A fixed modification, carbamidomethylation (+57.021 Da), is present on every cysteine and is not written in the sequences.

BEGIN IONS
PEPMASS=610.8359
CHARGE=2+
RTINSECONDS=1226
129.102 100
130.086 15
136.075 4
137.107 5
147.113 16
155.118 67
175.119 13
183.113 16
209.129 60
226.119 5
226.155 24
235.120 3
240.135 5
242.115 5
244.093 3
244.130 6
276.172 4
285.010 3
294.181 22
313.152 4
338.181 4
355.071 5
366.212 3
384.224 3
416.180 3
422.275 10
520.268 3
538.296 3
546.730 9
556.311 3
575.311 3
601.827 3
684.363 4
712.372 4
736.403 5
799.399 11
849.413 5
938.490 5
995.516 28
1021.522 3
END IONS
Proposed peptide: (+26)-AKGTTAQDKFK
Reliability: strong
Could also be: n/a
Calculated monoisotopic mass: 1219.6561 Da
Precursor error: +1.0 ppm
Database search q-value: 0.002
Source protein: Major outer sheath protein (TDE_0405, F7IWF6)
Residues: 199-209
Observed mass: 1219.657 Da
Order taken from the database: A1-K2
Assigned peaks:
* 129.102 = y1-H2O
* 130.086 = y1-NH3
* 147.113 = y1
* 209.129 = b2-NH3
* 226.155 = b2
* 244.093 = int(QD)
* 244.130 = int(DK)
* 276.172 = y2-H2O
* 294.181 = y2
* 366.212 = b4-H2O
* 384.224 = b4
* 416.180 = int(TAQD)
* 422.275 = y3
* 520.268 = y4-NH3
* 538.296 = b6-H2O
* 556.311 = b6
* 601.827 = p-H2O^2
* 684.363 = b7
* 736.403 = y6
* 799.399 = b8
* 938.490 = y8
* 995.516 = y9

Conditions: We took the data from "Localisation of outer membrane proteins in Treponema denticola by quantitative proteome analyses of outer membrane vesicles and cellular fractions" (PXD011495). Sampled organism(s): Treponema denticola ATCC 35405. Cleaved with trypsin. Note that the instrument was Q Exactive.